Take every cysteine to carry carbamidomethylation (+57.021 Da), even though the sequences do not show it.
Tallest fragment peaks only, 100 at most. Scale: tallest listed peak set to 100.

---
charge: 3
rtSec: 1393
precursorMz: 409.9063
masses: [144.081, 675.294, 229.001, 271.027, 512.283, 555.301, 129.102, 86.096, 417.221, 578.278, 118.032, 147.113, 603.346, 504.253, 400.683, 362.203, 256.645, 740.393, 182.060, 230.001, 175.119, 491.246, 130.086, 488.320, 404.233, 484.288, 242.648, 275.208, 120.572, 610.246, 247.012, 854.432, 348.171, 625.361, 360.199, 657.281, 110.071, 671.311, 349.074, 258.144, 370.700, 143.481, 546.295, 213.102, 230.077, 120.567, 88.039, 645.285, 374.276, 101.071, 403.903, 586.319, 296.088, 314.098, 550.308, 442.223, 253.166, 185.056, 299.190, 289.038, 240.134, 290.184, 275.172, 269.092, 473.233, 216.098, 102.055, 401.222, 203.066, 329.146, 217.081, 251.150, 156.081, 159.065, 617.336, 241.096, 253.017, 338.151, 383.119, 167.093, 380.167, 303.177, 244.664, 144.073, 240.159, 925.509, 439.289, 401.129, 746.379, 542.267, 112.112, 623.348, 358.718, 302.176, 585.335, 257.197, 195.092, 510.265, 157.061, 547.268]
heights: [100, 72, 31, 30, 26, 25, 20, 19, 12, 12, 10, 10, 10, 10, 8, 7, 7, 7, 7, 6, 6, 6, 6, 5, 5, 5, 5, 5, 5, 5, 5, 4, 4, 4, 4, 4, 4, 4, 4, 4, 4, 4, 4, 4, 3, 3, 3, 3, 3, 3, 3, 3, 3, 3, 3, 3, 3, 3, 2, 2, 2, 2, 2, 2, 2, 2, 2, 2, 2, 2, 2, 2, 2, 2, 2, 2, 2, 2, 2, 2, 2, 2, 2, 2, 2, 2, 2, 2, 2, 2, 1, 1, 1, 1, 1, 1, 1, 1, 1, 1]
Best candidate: (+42.01)-LRAEIDNVKK
Assignment confidence: tentative, 40%
Precursor neutral mass: 1226.697 Da
Ions assigned: 147.113 [y1], 275.208 [y2], 374.276 [y3], 488.320 [y4], 244.664 [y4 2+], 603.346 [y5], 302.176 [y5 2+], 358.718 [y6 2+], 512.283 [b4], 256.645 [b4 2+], 625.361 [b5], 740.393 [b6], 370.700 [b6 2+], 854.432 [b7], 129.102 [y1-H2O], 130.086 [y1-NH3], 257.197 [y2-H2O], 585.335 [y5-H2O], 586.319 [y5-NH3], 484.288 [a4], 403.903 [precursor-H2O 3+], 404.233 [precursor-NH3 3+], 86.096 [Imm-L/I], 88.039 [Imm-D], 102.055 [Imm-E]

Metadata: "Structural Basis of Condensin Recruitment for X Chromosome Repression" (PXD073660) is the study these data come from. Species sampled: Caenorhabditis elegans. Peptides were generated by digestion with trypsin. Analysis was carried out on Orbitrap Ascend.